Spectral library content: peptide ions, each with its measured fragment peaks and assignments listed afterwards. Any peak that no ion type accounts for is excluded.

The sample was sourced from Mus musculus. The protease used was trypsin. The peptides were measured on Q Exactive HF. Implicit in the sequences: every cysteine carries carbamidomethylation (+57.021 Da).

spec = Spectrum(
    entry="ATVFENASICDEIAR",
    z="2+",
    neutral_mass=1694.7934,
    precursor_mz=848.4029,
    peakList=[(1424.64, 322, "y12"), (1277.57, 488, "y11"), (1148.54, 618, "y10"), (1034.49, 420, "y9"), (963.45, 999, "y8"), (876.43, 151, "y7"), (763.34, 514, "y6"), (644.30, 105, "b6-H2O"), (603.30, 94, "y5"), (488.28, 99, "y4"), (277.12, 113, "int. FE"), (254.15, 679, "b3-H2O"), (246.16, 175, "y2"), (175.12, 283, "y1"), (173.09, 117, "b2"), (120.08, 390, "imm F")]
)
Est. probability: 99%

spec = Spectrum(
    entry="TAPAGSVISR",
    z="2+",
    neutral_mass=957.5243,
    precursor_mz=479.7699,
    peakList=[(786.45, 324, "y8"), (689.39, 479, "y7"), (618.36, 485, "y6"), (393.73, 999, "y8++"), (375.23, 54, "y3"), (175.12, 219, "y1"), (173.09, 182, "b2"), (155.08, 51, "b2-H2O"), (145.10, 316, "a2")]
)
Est. probability: 99%

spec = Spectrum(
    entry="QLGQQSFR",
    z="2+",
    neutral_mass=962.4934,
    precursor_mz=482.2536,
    peakList=[(835.44, 136, "y7"), (722.36, 999, "y6"), (705.33, 125, "y6-NH3"), (665.34, 79, "y5"), (648.31, 63, "y5-NH3"), (537.28, 405, "y4"), (520.25, 94, "y4-NH3"), (519.26, 27, "y4-H2O"), (473.25, 983, "p-H2O++"), (409.22, 347, "y3"), (353.17, 110, "y6-NH3++"), (324.17, 30, "y5-H2O++"), (322.19, 110, "y2"), (299.17, 129, "b3"), (242.15, 66, "b2"), (225.12, 177, "b2-NH3"), (224.14, 149, "b2-H2O"), (214.15, 318, "a2"), (186.09, 190, "int. GQ"), (175.12, 290, "y1"), (120.08, 67, "imm F"), (101.07, 113, "a1")]
)
Est. probability: 99%

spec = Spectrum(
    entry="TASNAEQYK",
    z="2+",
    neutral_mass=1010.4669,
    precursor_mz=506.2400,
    peakList=[(910.42, 58, "y8"), (839.39, 556, "y7"), (752.35, 150, "y6"), (638.31, 156, "y5"), (567.28, 113, "y4"), (438.24, 60, "y3"), (421.21, 50, "y3-NH3"), (402.16, 40, "int. SNAE"), (310.18, 139, "y2"), (202.08, 45, "int. SN"), (173.09, 489, "b2"), (147.11, 126, "y1"), (145.10, 999, "a2"), (130.09, 42, "y1-NH3"), (129.10, 118, "y1-H2O"), (101.07, 142, "imm Q")]
)
Est. probability: 99%